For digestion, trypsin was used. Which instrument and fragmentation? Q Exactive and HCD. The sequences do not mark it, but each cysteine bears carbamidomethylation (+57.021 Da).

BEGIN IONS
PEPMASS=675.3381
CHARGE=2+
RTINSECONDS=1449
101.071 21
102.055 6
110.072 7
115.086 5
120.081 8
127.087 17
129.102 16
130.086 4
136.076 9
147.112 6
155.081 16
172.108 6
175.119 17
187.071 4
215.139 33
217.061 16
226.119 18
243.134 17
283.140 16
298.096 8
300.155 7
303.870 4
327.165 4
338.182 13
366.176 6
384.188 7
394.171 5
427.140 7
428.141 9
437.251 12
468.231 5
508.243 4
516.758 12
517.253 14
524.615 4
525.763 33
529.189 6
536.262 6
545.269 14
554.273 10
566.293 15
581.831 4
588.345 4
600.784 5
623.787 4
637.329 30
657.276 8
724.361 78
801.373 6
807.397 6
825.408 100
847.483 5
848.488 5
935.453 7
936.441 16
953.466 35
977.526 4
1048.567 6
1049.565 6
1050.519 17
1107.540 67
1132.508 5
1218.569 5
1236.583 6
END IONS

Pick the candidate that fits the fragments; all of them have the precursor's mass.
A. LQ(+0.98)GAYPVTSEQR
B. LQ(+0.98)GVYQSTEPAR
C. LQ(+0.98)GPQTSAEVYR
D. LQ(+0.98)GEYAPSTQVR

Choice C, LQ(+0.98)GPQTSAEVYR. Counting the matched b and y ions gives 8 for A, 8 for B, 15 for C and 8 for D.

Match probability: 99%
Fragment annotation: {"825.408": "y7", "724.361": "y6", "1107.540": "y10", "953.466": "y8", "525.763": "y9^2", "215.139": "a2", "637.329": "y5", "101.071": "imm. Q", "226.119": "internal PQ", "243.134": "b2", "175.119": "y1", "127.087": "internal GP-CO", "1050.519": "y9", "155.081": "internal GP", "283.140": "internal GPQ", "936.441": "y8-NH3", "566.293": "y4", "517.253": "y9-NH3^2", "545.269": "y10-H2O^2", "338.182": "y2", "516.758": "y9-H2O^2", "437.251": "y3", "554.273": "y10^2", "136.076": "imm. Y", "300.155": "b3", "384.188": "internal GPQT", "935.453": "y8-H2O", "1236.583": "y11", "807.397": "y7-H2O", "102.055": "imm. E", "1218.569": "y11-H2O", "468.231": "y8-H2O^2", "327.165": "internal PQT", "508.243": "b5-NH3", "187.071": "internal Q(+0.98)G"}